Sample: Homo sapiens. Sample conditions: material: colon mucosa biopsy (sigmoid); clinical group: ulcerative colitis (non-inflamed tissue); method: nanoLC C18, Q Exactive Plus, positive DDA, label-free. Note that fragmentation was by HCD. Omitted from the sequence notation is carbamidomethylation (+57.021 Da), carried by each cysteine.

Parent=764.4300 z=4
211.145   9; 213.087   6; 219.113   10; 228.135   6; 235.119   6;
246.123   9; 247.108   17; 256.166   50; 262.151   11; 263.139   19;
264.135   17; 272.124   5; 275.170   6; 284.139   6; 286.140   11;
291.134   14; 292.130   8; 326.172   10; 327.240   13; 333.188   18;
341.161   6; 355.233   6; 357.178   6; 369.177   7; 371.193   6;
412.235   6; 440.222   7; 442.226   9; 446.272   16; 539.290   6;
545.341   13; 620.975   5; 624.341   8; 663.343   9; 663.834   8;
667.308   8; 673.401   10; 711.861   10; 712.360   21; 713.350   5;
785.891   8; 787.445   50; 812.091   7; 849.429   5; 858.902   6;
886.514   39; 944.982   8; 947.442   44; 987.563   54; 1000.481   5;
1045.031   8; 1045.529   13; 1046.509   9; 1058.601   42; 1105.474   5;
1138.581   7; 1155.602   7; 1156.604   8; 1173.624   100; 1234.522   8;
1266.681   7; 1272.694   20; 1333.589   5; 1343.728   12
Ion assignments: 262.151 y2 +SR, 333.188 y3 +A, 446.272 y4 +L, 545.341 y5 +V, 673.401 y6 +Q, 787.445 y7 +N, 886.514 y8 +V, 987.563 y9 +T, 1058.601 y10 +A, 1173.624 y11 +D, 1272.694 y12 +V, 1343.728 y13 +A, 1155.602 y11-18, 1156.604 y11-17, 228.135 int(QV), 256.166 int(LAA), 286.140 int(AVD), 355.233 int(LAAV), 357.178 int(AAVD)
Peptide: [+43.0058]-AASEVKEQTKGKVKLAAVDATVNQVLASR
Assignment confidence: fairly confident
Monoisotopic mass: 3053.6833 Da
Error: +2.5 ppm
Taxon: Homo sapiens
Precursor neutral mass: 3053.691 Da
Residues whose order the peaks leave open: A1-A16, S28-R29